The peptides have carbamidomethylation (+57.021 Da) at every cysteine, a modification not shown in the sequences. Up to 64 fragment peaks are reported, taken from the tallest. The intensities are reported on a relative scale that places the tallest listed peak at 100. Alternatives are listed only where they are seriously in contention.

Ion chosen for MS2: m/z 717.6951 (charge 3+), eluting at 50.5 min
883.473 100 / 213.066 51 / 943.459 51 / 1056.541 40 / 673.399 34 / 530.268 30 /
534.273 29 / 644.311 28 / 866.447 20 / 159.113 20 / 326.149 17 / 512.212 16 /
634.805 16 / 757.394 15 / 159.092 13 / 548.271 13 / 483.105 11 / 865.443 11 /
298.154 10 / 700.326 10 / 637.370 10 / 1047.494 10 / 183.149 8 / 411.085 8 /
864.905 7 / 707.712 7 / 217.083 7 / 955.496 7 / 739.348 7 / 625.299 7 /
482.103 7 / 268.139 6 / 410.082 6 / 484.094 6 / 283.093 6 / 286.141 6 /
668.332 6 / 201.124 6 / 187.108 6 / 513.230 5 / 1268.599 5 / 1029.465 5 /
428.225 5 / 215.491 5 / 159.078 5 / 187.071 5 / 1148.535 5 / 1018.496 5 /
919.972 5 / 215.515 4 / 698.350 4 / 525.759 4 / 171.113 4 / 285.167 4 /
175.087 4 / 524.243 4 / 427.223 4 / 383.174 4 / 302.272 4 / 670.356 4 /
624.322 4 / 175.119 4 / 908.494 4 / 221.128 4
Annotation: no ion series assigned
Best candidate: no peptide assigned
Precursor neutral mass: 2150.063 Da

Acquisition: Species: Mus musculus. Protease: trypsin. Run on Q Exactive HF, fragmented with HCD.